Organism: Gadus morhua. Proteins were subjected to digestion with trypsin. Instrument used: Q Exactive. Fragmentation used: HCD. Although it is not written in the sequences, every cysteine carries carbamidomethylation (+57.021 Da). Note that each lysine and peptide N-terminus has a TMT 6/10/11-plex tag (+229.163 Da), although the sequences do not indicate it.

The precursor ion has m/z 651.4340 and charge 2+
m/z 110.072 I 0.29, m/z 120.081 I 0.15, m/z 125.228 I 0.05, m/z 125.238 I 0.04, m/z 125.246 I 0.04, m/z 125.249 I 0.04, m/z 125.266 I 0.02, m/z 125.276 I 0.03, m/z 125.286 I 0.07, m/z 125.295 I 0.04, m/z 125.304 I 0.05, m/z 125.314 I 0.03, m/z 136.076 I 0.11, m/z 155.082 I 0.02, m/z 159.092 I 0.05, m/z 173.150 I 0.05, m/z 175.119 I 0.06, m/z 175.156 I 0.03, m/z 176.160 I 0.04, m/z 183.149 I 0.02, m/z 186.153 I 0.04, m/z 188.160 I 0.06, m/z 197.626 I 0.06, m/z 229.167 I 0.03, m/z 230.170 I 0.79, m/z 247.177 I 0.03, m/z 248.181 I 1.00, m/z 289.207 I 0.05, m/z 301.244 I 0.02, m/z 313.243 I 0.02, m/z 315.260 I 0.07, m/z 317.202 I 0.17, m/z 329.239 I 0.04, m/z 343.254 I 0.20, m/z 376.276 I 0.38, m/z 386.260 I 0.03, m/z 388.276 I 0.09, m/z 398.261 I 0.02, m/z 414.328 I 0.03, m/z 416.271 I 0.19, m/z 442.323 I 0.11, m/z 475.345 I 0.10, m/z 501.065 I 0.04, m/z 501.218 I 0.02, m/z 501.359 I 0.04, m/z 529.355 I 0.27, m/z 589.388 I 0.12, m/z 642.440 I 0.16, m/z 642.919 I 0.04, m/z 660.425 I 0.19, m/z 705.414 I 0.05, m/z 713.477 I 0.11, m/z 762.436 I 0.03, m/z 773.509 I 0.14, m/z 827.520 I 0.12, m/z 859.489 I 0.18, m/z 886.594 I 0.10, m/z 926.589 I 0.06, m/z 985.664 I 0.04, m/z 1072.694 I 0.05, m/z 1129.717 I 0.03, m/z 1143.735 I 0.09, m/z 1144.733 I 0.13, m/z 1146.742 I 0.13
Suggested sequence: SVLLANVK
Confidence: 0.99
Calculated monoisotopic mass: 1300.8484 Da
Intensity explained: 46%
Bonds covered: 7 of 7
Precursor neutral mass: 1300.853 Da
Fragment ions: tag ion at 230.170, a1 at 289.207, b1 at 317.202, y1 at 376.276, a2 at 388.276, b2-H2O at 398.261, b2 at 416.271, y2 at 475.345, a3 at 501.359, b3 at 529.355, y3 at 589.388, b4 at 642.440, parent-NH3++ at 642.919, y4 at 660.425, b5 at 713.477, y5 at 773.509, b6 at 827.520, y6 at 886.594, b7 at 926.589, y7 at 985.664